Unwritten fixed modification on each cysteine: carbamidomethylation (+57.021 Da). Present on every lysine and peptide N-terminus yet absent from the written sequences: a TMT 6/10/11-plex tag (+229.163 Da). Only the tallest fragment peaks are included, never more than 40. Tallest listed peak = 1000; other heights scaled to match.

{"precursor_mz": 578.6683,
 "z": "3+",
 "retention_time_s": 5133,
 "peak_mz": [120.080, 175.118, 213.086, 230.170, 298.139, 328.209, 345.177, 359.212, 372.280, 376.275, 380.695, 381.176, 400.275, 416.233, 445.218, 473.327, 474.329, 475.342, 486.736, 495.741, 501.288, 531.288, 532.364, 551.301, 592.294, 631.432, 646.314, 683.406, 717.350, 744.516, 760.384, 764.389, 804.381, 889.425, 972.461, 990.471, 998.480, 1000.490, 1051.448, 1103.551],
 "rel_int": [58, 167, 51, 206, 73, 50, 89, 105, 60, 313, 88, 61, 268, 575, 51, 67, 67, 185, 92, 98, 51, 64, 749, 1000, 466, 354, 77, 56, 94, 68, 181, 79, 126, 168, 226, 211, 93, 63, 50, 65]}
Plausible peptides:
1) TTCPAETLVGVK 99%
Modifications: only the fixed ones
Formula: C70[13C]8H134N16[15N]2O23S
Precursor error: +1.8 ppm
Intensity explained: 47%
Bonds covered: 8 of 11
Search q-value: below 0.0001
Residues the ladder does not order: T1-C3, P4-A5
Assigned peaks: tag ion (230.170); int(PAE) (298.139); y(1) (376.275); y(2) (475.342); y(3) (532.364); b(3) (592.294); y(4) (631.432); y(5) (744.516); b(5) (760.384); b(6) (889.425); b(7)-H2O (972.461); b(7) (990.471); b(8) (1103.551)

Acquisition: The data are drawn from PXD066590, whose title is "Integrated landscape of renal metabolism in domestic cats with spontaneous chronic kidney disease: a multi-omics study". Sample source (organism): Felis catus. Digestion protease: trypsin. Acquisition instrument: Orbitrap Fusion Lumos.